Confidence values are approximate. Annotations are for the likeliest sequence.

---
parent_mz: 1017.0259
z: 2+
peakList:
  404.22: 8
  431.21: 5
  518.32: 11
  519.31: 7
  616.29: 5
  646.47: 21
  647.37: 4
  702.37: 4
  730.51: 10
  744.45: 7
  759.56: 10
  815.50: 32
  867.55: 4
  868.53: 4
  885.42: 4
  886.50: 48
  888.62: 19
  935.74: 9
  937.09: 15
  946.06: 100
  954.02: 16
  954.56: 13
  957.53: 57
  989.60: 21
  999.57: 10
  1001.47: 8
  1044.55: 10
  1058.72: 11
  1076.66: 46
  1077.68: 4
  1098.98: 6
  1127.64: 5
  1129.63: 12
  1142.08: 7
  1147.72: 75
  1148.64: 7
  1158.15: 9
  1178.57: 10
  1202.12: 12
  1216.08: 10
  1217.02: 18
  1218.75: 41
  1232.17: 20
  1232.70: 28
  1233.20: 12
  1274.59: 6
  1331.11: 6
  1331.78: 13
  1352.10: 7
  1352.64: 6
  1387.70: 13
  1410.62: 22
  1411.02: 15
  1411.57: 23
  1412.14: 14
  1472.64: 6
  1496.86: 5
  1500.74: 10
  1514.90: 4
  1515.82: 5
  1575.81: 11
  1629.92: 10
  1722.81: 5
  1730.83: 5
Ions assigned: 404.22 -> y4; 646.47 -> y6; 647.37 -> y6 iso1; 702.37 -> b7; 759.56 -> y7; 815.50 -> b8; 868.53 -> b9-H2O; 886.50 -> b9; 888.62 -> y8; 937.09 -> y18-H2O²⁺; 946.06 -> y18²⁺; 957.53 -> b10; 989.60 -> y9; 1044.55 -> b11; 1058.72 -> y10-H2O; 1076.66 -> y10; 1077.68 -> y10 iso1; 1127.64 -> b12-H2O; 1129.63 -> y11-H2O; 1147.72 -> y11; 1148.64 -> y11 iso1; 1218.75 -> y12; 1274.59 -> b13; 1331.78 -> y13; 1387.70 -> b14; 1500.74 -> b15; 1575.81 -> y15; 1629.92 -> b16; 1722.81 -> y16; 1730.83 -> b17
Peptide candidates:
1) AAPAFDELAASTEILETGVK, near certain
Elemental formula: C90H145N21O32
Explained intensity: 64%
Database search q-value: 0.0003
From protein: ATP synthase subunit beta (atpD, A0A1E7YWP9)
Location: 119-138
Protein's organism: Acidithiobacillus caldus
Neutral mass: 2032.037 Da
Residues the ladder does not order: P3-A4, D6-E7, G18-K20

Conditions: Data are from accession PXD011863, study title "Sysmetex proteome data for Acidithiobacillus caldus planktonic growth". Species sampled: Acidithiobacillus caldus. Proteins were proteolysed with trypsin. Spectrometer: LTQ Orbitrap Elite. Fragment masses are of low resolution, good to about 0.5 m/z.